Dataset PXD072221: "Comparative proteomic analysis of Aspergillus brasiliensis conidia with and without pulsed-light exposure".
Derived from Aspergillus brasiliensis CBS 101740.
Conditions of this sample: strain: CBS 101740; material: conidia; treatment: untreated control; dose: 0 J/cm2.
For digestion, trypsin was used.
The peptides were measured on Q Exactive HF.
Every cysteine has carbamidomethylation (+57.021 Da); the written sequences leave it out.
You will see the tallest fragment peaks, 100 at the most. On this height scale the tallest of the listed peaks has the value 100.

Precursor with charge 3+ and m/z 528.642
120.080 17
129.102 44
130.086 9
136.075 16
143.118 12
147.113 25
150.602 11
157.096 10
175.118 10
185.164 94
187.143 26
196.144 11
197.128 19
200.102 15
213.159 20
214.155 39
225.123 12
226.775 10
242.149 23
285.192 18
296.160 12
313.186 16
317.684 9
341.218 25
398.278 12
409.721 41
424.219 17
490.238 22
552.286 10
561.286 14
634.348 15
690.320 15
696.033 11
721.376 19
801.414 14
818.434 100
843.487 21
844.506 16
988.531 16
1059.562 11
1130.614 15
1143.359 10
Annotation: y8 = 818.434 | a2 = 185.164 | y1-H2O = 129.102 | y8++ = 409.721 | int IQ-CO = 214.155 | b3 = 341.218 | y1 = 147.113 | int IQ = 242.149 | b2 = 213.159 | y7 = 721.376 | int QIA = 313.186 | y10 = 988.531 | y6 = 634.348 | int AAG = 200.102 | y12 = 1130.614 | y8-NH3 = 801.414 | y11 = 1059.562 | y6++ = 317.684 | y1-NH3 = 130.086
Top candidate: VIQIAAGLPSTSKNGK (prob. 0.99)
Mods: none
Molecular formula: C69H122N20O22
Monoisotopic mass: 1582.9043 Da
Intensity explained: 62%
Bond coverage: 9 of 15
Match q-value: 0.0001
Source protein: linoleate 8R-lipoxygenase (ASPBRDRAFT_127895, A0A1L9UH05)
Position in protein: 87-102